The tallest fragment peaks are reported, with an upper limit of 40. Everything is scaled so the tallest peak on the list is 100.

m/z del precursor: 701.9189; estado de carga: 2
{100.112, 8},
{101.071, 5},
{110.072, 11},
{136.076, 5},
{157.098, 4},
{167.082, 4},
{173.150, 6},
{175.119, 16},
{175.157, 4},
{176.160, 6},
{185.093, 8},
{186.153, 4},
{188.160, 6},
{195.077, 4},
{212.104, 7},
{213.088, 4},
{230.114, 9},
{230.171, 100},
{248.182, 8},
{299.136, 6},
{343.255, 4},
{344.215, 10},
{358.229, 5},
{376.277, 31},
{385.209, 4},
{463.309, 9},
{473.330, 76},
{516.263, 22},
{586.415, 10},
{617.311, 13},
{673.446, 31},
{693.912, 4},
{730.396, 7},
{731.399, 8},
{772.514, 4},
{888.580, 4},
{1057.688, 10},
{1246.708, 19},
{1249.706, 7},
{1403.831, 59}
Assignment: (+229.16)-NGDTLPLSK(+229.16) [0.99]
Modifications: a TMT 6/10/11-plex tag on the N-terminus and a TMT 6/10/11-plex tag on K9
Chemical formula: C56[13C]8H109N13[15N]2O19
Backbone bonds with an ion: 6 of 8
Source protein: U3 small nucleolar RNA-associated protein 4 homolog (UTP4, Q969X6)
Location: 369-377
Organism: Homo sapiens
Neutral mass: 1401.823 Da
Assignments: 230.171 cleaved tag | 344.215 b1 | 376.277 y1 | 463.309 y2 | 516.263 b3 | 617.311 b4 | 673.446 y4 | 730.396 b5

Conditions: The sample comes from Homo sapiens. Sample details: strain: iPSC line with NKX2-1 GFP and SFTPC tdTomato reporters; material: iPSC-derived alveolar epithelial type 2 cells; genotype: doxycycline-inducible KRAS G12D in AAVS1; extract: whole proteome; tmt mix: doxycycline vs vehicle. The protein sample was treated with trypsin for digestion. These spectra were measured on Q Exactive HF-X. Charge deconvolution was applied to those fragments whose charge was readable.